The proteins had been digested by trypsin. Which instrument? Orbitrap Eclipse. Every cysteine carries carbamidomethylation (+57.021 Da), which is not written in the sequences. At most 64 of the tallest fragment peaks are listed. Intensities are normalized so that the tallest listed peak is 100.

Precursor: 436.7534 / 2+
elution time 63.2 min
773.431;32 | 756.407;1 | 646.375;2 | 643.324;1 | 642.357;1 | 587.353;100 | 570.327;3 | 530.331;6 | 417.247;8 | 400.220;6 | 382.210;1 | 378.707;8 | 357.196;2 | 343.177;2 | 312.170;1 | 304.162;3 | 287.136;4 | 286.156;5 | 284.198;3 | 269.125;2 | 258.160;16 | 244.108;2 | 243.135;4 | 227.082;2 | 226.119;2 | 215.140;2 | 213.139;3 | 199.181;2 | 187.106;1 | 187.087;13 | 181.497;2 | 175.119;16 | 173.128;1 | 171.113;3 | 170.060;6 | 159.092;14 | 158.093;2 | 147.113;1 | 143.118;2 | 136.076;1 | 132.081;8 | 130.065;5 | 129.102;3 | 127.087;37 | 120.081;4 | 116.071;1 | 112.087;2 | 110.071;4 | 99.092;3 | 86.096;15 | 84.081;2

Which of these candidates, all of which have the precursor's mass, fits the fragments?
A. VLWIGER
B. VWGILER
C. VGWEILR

B = VWGILER. b and y ions with a match: 3 for A, 8 for B and 4 for C.

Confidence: 0.99
Peak identities: imm L/I 86.096 | imm R-NH3 112.087 | GI-CO internal 143.118 | y1-NH3 158.093 | imm W 159.092 | GI internal 171.113 | y1 175.119 | LE-CO internal 215.140 | LE internal 243.135 | WG internal 244.108 | a2 258.160 | GIL internal 284.198 | b2 286.156 | y2-NH3 287.136 | y2 304.162 | b3 343.177 | WGI internal 357.196 | y6-NH3^2 378.707 | y3-NH3 400.220 | y3 417.247 | y4 530.331 | y5-NH3 570.327 | y5 587.353 | y6-NH3 756.407 | y6 773.431